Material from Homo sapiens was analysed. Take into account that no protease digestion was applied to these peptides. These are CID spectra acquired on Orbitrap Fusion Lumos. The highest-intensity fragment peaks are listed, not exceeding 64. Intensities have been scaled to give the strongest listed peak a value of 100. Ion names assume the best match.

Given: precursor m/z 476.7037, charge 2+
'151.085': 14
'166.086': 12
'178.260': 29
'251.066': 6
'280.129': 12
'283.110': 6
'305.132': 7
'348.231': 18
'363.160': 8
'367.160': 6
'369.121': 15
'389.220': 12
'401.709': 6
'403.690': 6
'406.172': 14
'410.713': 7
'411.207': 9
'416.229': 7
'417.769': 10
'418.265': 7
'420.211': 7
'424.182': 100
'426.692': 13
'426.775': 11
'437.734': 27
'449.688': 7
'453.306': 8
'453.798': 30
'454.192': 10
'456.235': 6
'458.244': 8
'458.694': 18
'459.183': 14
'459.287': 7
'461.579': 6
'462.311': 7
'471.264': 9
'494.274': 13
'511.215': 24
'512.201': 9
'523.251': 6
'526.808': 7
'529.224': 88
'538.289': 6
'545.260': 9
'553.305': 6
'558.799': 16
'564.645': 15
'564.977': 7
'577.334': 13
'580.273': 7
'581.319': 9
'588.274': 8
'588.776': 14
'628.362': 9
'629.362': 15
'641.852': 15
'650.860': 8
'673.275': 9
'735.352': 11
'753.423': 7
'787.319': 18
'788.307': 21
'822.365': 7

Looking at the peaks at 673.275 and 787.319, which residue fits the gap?
The peaks are 114.044 apart, matching asparagine (N) with residue mass 114.043.

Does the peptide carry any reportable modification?
No modifications to list.

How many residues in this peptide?
Residues: 9.

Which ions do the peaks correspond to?
| m/z | ion |
|---|---|
| 166.086 | y1 |
| 280.129 | y2 |
| 367.160 | y3 |
| 424.182 | y4 |
| 523.251 | y5 |
| 580.273 | y6 |
| 529.224 | b5 |
| 673.275 | b7 |
| 787.319 | b8 |
| 406.172 | y4-H2O |
| 511.215 | b5-H2O |
| 512.201 | b5-NH3 |

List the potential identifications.
EENGVGSNF
Confidence in the match: very strong, 99%

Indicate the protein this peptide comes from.
Dedicator of cytokinesis protein 8 (DOCK8, Q8NF50), residues 453 to 461.

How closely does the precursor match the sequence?
Theoretical m/z 476.7040; mass error -0.6 ppm.

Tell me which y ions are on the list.
y1, y2, y3, y4, y5 and y6.

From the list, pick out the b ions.
b5, b7 and b8.